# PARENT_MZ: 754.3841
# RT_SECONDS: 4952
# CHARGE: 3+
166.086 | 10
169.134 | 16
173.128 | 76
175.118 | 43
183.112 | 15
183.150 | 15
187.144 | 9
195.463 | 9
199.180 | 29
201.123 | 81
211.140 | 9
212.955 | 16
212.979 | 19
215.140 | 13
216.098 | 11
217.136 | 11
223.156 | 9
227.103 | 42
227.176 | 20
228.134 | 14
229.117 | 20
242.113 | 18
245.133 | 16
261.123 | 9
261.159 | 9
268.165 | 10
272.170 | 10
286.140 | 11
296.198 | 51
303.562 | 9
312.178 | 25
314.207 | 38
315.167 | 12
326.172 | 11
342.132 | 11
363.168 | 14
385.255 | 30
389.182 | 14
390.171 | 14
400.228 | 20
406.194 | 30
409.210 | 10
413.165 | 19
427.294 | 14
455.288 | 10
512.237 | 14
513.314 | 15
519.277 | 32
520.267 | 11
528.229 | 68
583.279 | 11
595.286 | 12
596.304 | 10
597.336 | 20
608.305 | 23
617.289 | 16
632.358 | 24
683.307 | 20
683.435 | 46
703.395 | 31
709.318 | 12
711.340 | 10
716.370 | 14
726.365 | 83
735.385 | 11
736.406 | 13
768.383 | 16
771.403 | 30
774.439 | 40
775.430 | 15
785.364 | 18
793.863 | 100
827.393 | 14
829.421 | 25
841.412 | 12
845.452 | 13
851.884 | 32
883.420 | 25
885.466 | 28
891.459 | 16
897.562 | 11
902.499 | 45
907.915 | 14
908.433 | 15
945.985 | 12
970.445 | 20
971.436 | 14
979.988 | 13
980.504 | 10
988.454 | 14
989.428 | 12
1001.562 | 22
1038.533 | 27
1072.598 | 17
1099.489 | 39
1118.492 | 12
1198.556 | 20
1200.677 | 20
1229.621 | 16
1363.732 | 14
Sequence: SINPDEAVAYGAAVQAAILSGDK with an M+1 precursor [moderate]
Neutral mass: 2260.130 Da (M+1 peak)
Matched peaks:
mz,ion
201.123,b2
173.128,a2
296.198,internal-ILS-18
902.499,y9
774.439,y8
1099.489,b11-18
314.207,internal-ILS
519.277,y5
703.395,y7
406.194,y4
885.466,y9-17
632.358,y6
1001.562,y10
1200.677,y13
413.165,internal-PDEA
1072.598,y11
183.112,b2-18
363.168,internal-AYGA
512.237,internal-PDEAV
1363.732,y14
709.318,b7-18
315.167,b3
342.132,internal-PDE

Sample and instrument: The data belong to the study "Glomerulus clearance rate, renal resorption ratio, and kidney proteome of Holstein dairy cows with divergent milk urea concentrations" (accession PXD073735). The sample under study is from Bos taurus. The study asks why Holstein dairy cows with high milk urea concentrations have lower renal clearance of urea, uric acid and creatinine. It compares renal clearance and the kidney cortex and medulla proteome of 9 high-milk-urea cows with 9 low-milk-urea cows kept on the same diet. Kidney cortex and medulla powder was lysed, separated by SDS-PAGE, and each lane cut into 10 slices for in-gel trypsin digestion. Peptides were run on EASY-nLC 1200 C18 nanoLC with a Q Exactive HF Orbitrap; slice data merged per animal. Recorded for this sample: strain: German Holstein; material: kidney cortex and medulla; medium: total mixed ration, 15% crude protein. The peptides come from proteins digested with trypsin. Instrument of acquisition: Q Exactive HF.